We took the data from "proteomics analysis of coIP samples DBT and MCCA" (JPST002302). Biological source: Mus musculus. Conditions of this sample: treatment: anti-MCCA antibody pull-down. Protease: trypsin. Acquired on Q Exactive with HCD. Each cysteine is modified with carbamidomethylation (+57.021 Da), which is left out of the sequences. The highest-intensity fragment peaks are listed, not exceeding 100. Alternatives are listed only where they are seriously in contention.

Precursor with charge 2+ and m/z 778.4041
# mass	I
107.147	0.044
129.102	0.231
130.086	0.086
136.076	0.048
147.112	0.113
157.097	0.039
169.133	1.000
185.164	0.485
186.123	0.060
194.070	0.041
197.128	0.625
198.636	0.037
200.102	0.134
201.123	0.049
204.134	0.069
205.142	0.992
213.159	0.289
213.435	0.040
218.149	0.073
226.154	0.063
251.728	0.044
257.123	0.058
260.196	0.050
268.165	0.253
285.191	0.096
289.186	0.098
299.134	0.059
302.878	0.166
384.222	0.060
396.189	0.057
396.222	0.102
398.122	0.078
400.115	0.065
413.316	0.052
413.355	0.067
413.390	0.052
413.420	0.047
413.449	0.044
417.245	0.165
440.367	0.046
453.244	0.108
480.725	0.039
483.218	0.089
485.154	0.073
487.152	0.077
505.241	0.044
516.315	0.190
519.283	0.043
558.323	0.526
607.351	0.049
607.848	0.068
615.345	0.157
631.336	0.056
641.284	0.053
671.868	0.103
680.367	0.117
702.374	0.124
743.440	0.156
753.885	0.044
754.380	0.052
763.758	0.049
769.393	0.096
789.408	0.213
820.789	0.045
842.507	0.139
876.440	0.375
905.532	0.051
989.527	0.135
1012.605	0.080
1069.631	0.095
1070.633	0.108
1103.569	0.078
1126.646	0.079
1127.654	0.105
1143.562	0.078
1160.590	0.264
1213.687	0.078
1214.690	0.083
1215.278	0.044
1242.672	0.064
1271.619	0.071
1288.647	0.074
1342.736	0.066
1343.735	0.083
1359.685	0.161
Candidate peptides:
#1 (+26)-AVAQGNLSSADVQAAK (80%)
#2 none of these (20%)
Interpreted peaks:
147.112,y1
218.149,y2
289.186,y3
417.245,y4
516.315,y5
631.336,y6
702.374,y7
789.408,y8
876.440,y9
989.527,y10
1103.569,y11
1160.590,y12
1288.647,y13
1359.685,y14
197.128,b2
268.165,b3
396.222,b4
453.244,b5
680.367,b7
129.102,y1-H2O
130.086,y1-NH3
201.123,y2-NH3
1143.562,y12-NH3
1271.619,y13-NH3
169.133,a2
769.393,parent-H2O^2
200.102,int AQ
257.123,int AQG